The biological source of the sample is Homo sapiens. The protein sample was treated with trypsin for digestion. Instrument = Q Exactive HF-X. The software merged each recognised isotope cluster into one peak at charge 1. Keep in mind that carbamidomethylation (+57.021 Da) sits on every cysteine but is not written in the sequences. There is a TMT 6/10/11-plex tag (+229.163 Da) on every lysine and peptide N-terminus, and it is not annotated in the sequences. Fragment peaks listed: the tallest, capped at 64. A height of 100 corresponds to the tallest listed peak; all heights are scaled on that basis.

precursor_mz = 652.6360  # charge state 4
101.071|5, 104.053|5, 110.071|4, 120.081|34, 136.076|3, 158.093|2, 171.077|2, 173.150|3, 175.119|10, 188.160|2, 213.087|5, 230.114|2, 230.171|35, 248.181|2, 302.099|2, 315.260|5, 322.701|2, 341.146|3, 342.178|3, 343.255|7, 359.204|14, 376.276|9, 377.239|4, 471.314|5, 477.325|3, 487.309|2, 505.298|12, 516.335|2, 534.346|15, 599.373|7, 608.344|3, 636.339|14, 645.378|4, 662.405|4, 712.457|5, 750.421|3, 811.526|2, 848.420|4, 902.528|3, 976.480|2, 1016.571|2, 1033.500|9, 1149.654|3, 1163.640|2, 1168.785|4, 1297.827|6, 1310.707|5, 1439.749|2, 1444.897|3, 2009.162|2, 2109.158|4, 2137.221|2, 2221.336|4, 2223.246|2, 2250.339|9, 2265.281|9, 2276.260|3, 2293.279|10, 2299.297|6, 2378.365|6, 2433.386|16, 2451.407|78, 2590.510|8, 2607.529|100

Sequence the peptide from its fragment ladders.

From precursor m/z 652.6360 and charge 4+, the neutral mass comes to 2606.515 Da.

The y-ion series, read from the C-terminus, with a start of 19.018 (water plus a proton):
y1 175.119: +156.101 = R
y3 359.204: +184.085 = perhaps P + S (order unknown)
y(n) 902.528: +543.324 = perhaps K(+229.16) + W (order unknown)
y(n) 1016.571: +114.043 = N
y(n) 1163.640: +147.069 = F
y(n) 1310.707: +147.067 = F
y(n) 1439.749: +129.042 = E
y(n) 2009.162: +569.413 = a gap that this step does not resolve
y(n) 2137.221: +128.059 = Q
y(n) 2265.281: +128.060 = Q
MH+ minus the last y ion: 342.24 = L/I with the terminal +229.16

b ions in order from the N-terminus, measured from a proton (1.007):
b1 343.255: +342.248 = L/I with the terminal +229.16
b2 471.314: +128.059 = Q
b3 599.373: +128.059 = Q
b4 712.457: +113.084 = L/I
b5 811.526: +99.069 = V
b6 1168.785: +357.259 = K(+229.16)
b7 1297.827: +129.042 = E
b8 1444.897: +147.070 = F

Combined: LQQLVKEFFN[543.324 Da][184.085 Da]R. These steps give only the mass of each gap. Any L could be I.

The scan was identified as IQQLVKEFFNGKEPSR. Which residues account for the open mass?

Gap 543.324 -> GK[TMT6plex]E (543.322)
Gap 184.085 -> PS (184.085)
Whole peptide: calculated 2606.515 Da, measured 2606.515.

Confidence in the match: almost certain, 99%
Marked peaks: 2607.53 -> precursor, 230.17 -> whole tag, 120.08 -> immonium F, 359.20 -> y3, 175.12 -> y1, 2265.28 -> y15, 599.37 -> b3, 343.26 -> b1, 1297.83 -> b7, 101.07 -> immonium Q, 471.31 -> b2, 315.26 -> a1, 1310.71 -> y9, 712.46 -> b4, 1168.79 -> b6, 1444.90 -> b8, 902.53 -> y6, 342.18 -> y3-NH3, 1163.64 -> y8, 2137.22 -> y14, 2009.16 -> y13, 1016.57 -> y7, 811.53 -> b5, 158.09 -> y1-NH3, 1439.75 -> y10